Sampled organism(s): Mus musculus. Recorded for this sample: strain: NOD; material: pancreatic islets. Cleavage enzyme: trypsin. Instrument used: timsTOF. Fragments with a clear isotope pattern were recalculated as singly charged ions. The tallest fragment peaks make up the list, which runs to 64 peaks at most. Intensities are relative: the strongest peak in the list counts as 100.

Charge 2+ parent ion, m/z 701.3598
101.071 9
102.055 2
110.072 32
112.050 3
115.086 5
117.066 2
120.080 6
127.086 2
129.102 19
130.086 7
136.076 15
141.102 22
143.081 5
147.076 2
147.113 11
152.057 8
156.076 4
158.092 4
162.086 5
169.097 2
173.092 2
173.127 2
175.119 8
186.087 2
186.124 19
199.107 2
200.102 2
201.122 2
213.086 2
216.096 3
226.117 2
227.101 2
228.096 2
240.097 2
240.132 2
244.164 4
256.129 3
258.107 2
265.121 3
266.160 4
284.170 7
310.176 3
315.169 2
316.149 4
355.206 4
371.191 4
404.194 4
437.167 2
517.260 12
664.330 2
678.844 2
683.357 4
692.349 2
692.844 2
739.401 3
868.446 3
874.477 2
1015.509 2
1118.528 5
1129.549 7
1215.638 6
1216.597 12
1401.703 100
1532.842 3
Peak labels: Imm-E = 102.055, Imm-H = 110.072, Imm-F = 120.080, y1-H2O = 129.102, y1-NH3 = 130.086, y1 = 147.113, b1 = 186.124, b2-NH3 = 256.129, y2-H2O = 266.160, y2 = 284.170, y3 = 355.206, prec-H2O(2+) = 692.349, prec-NH3(2+) = 692.844, y7 = 739.401, y8 = 868.446, y9 = 1015.509, b10 = 1118.528, y10 = 1129.549, y11 = 1216.597, prec = 1401.703
What it could be:
1. [+57.0215]-KSNFEEALAAHK	more likely than not
2. K[+57.0215]SNFEEALAAHK	less likely
The site of the modification is ambiguous.
Protein match: Protein disulfide-isomerase (P4hb, P09103); Position in protein: 33-44